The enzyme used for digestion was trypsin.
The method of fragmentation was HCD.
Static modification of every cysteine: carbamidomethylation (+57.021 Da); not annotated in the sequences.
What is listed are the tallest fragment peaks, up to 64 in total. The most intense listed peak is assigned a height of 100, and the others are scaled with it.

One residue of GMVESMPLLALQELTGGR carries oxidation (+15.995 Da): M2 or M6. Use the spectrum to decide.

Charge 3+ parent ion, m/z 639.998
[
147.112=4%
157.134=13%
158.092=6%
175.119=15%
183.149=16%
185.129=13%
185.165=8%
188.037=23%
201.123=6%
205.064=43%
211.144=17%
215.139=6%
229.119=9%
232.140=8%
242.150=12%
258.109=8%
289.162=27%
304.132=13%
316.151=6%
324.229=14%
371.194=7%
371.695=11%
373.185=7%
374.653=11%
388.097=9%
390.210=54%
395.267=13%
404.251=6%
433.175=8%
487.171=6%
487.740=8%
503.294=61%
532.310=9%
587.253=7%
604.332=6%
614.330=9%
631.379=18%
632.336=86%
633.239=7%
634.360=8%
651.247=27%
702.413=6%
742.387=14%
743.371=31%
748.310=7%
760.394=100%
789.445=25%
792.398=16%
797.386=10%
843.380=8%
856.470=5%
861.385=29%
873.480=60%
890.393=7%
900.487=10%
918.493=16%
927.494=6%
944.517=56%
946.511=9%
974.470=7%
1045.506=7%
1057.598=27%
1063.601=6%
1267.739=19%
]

Answer: M2 (GM[Oxidation]VESMPLLALQELTGGR). b2 at 205.064, b3 at 304.132 and b4 at 433.175 can be explained by M2 but not by M6.

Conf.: 99%
Peak labels: 157.13 internal LA-CO; 158.09 y1-NH3; 175.12 y1; 183.15 internal PL-CO; 185.13 internal LA; 201.12 internal VE-CO; 205.06 b2; 211.14 internal PL; 215.14 internal LT; 229.12 internal VE; 232.14 y2; 242.15 internal LQ; 258.11 internal QE; 289.16 y3; 304.13 b3; 316.15 internal VES; 324.23 internal PLL; 371.19 internal LQE; 371.70 y7-H2O^2; 373.19 y4-NH3; 390.21 y4; 395.27 internal PLLA; 433.18 b4; 503.29 y5; 587.25 b6-CH4SO; 614.33 y6-H2O; 632.34 y6; 633.24 b6-H2O; 651.25 b6; 742.39 y7-H2O; 743.37 y7-NH3; 760.39 y7; 797.39 b8-CH4SO; 843.38 b8-H2O; 861.39 b8; 873.48 y8; 927.49 y9-NH3; 944.52 y9; 974.47 b9; 1045.51 b10; 1057.60 y10; 1267.74 y12